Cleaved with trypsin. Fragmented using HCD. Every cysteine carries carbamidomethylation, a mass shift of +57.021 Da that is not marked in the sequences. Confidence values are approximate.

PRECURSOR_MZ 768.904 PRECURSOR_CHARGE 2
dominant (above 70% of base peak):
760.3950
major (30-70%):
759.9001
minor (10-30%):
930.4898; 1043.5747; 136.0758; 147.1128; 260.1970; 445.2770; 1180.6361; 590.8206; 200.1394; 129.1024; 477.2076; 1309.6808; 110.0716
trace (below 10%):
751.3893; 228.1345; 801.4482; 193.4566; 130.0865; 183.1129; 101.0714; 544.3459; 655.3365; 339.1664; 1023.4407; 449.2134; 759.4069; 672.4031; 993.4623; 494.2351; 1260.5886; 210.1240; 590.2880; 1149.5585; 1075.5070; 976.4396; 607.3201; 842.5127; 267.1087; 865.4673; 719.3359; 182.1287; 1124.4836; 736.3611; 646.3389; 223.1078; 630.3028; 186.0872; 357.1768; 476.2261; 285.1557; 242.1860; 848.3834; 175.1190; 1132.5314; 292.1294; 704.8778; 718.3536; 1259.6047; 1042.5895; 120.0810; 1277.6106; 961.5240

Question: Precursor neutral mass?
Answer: 1535.793 Da [(m/z − 1.00728) × 2].

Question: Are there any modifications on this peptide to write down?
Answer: Yes. Mods: deamidation on Q7.

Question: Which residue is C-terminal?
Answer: Lysine [K].

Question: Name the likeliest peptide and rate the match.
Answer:
1) QVEHLEQ(deam)QVGQLK, probability 98%

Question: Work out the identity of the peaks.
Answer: y1 at 147.1128; y2 at 260.1970; y4 at 445.2770; y5 at 544.3459; y6 at 672.4031; y7 at 801.4482; y8 at 930.4898; y9 at 1043.5747; y10 at 1180.6361; y10++ at 590.8206; y11 at 1309.6808; y11++ at 655.3365; y12++ at 704.8778; b2 at 228.1345; b3 at 357.1768; b4 at 494.2351; b5 at 607.3201; b6 at 736.3611; b8 at 993.4623; b10 at 1149.5585; b11 at 1277.6106; y1-H2O at 129.1024; y1-NH3 at 130.0865; y2-H2O at 242.1860; y11-H2O++ at 646.3389; b2-H2O at 210.1240; b3-H2O at 339.1664; b4-H2O at 476.2261; b4-NH3 at 477.2076; b5-NH3 at 590.2880; b6-H2O at 718.3536; b6-NH3 at 719.3359; b7-NH3 at 848.3834; b8-NH3 at 976.4396; b9-NH3 at 1075.5070; b10-NH3 at 1132.5314; b11-H2O at 1259.6047; b11-NH3 at 1260.5886; b11-H2O++ at 630.3028; a1 at 101.0714; a2 at 200.1394; parent-H2O++ at 759.9001; parent-NH3++ at 760.3950; internal-GQ at 186.0872; internal-EH at 267.1087; internal-QVG at 285.1557; imm(H) at 110.0716

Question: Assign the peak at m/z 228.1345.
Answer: Identity of m/z 228.1345: b2 - the first 2 residues (QV), charge 1+.

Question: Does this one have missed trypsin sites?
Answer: Zero.

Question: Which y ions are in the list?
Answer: y1, y2, y4, y5, y6, y7, y8, y9, y10, y11 and y12.

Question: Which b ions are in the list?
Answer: b2, b3, b4, b5, b6, b8, b10 and b11.